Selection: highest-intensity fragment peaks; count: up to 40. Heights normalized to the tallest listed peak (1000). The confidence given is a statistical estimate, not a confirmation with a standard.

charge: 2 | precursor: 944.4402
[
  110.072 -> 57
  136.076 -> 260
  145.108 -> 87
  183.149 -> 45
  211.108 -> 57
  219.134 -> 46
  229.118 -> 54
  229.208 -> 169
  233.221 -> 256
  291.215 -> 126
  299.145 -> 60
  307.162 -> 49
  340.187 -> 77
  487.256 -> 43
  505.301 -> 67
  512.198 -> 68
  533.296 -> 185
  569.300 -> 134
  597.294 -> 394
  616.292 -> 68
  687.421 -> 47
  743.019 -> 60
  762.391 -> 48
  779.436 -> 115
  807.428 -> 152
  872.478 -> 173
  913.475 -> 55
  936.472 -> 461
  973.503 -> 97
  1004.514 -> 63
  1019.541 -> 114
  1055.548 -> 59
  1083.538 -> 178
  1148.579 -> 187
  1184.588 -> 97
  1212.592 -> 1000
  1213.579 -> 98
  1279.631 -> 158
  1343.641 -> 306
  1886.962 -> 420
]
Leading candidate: (+144.10)-M(+15.99)APHPLEFEMYYSL - very strong, 98%
Elemental formula: C85[13C]3H126N17[15N]O24S2
Share of listed intensity explained: 69%
Backbone bonds with an ion: 7 of 13
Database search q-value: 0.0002
Order not fixed by the main ion series: M1-H4, P5-L6, S13-L14
What each peak is: {"imm H": 110.072, "imm Y": 136.076, "tag ion": 145.108, "y2": 219.134, "int(PLE)": 340.187, "int(PLEF)": 487.256, "b4-CH4SO": 533.296, "a4": 569.300, "b4": 597.294, "a6": 779.436, "b6": 807.428, "b7-CH4SO": 872.478, "b7": 936.472, "b8-CH4SO": 1019.541, "a8": 1055.548, "b8": 1083.538, "b9-CH4SO": 1148.579, "a9": 1184.588, "b9": 1212.592, "b10-CH4SO": 1279.631, "b10": 1343.641}

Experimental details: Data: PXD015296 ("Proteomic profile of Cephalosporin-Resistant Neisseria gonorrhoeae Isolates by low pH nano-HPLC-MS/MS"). Sample from Neisseria gonorrhoeae. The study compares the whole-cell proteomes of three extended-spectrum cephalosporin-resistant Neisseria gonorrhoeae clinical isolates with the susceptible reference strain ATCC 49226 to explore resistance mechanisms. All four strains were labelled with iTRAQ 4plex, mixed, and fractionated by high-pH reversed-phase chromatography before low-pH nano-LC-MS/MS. The protein sample was treated with trypsin for digestion. The instrument in this experiment was Q Exactive.